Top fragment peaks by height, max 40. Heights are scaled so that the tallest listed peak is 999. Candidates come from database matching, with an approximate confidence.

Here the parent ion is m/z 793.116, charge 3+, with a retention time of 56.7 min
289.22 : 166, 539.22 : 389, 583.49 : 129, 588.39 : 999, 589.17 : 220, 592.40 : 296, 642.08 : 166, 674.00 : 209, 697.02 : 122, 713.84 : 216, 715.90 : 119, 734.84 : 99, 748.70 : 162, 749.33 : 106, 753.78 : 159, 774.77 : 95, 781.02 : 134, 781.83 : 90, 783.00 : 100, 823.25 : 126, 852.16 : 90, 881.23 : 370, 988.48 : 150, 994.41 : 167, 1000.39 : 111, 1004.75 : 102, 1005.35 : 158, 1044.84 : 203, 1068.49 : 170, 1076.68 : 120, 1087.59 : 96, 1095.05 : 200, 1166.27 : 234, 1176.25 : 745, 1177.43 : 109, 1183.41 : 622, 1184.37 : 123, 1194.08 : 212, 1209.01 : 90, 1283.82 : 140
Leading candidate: IQQIDVAILTVPLEVAQDAANR [90%]
Mods: none
Molecular formula: C104H177N29O34
Calculated mass: 2376.3013 Da
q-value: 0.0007
Source protein: Redox-sensing transcriptional repressor Rex (rex, A0A2T5I8B5)
Position in protein: 143-164
Taxon: Trichococcus patagoniensis
Peak labels:
y2	289.22
y11++	592.40
y12++	642.08
y6	674.00
y14++	748.70
b8	881.23
b9	994.41
b19-H2O++	1000.39
y19++	1004.75
b20++	1044.84
y20++	1068.49
y11	1183.41
y11 M+1	1184.37

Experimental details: The sample under study is from Trichococcus patagoniensis. Sample details: strain: DSM 18806T; material: cells; treatment: growth at 0 °C; extract: French press lysate, in-gel tryptic digest; fraction: gel slice d. The peptides result from digestion with trypsin. Instrument: LTQ Orbitrap; fragmentation: CID. Low-resolution MS/MS; allow 0.5 m/z on fragment masses.